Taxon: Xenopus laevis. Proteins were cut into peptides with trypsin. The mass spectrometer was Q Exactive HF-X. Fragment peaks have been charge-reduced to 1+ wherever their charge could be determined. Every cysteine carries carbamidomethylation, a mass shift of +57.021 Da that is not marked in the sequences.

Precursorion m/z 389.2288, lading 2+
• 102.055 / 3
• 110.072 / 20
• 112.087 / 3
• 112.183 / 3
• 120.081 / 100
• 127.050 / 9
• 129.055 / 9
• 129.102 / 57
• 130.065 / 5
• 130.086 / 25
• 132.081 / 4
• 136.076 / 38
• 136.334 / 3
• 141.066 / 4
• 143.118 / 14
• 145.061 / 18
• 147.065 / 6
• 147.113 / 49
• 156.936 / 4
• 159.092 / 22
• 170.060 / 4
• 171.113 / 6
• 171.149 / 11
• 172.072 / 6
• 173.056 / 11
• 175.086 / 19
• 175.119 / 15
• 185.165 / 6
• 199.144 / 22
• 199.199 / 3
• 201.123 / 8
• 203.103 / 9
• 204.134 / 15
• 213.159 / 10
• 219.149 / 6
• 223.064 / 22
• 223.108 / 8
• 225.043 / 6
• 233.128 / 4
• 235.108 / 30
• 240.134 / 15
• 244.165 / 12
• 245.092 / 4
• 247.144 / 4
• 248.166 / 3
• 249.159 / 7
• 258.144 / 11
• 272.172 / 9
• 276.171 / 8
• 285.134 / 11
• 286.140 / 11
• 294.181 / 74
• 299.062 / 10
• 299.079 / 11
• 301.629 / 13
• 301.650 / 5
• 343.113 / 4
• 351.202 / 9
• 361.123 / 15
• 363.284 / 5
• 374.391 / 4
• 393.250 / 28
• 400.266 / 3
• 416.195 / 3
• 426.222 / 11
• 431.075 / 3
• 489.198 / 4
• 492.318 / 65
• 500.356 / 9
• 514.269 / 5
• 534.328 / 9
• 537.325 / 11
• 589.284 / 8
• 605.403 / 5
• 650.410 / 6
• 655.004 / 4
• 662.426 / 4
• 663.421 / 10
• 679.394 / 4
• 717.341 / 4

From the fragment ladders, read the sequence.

Precursor: m/z 389.2288; charge: 2+; neutral mass: 776.443 Da.

y ladder, starting at 19.018 for water plus a proton, read from the C-terminus:
y1 147.113: +128.095 = K
y2 294.181: +147.068 = F
y3 393.250: +99.069 = V
y4 492.318: +99.068 = V
y5 605.403: +113.085 = L/I
y6 662.426: +57.023 = G
Interval from the last y ion to the full peptide (MH+): 115.02 = D

From a start of one proton (1.007), the b ions read from the N-terminal end:
b2 173.056: +172.049 = a mass that would fit D + G
b3 286.140: +113.084 = L/I

Matched to DGIVVFK, 776.443 Da calc. Telling L from I takes more than these masses.

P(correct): 98%
Ion assignments:
120.081  F immonium
294.181  y2
492.318  y4
129.102  y1-H2O
147.113  y1
393.250  y3
130.086  y1-NH3
145.061  a2
286.140  b3
258.144  a3
173.056  b2
276.171  y2-H2O
605.403  y5
662.426  y6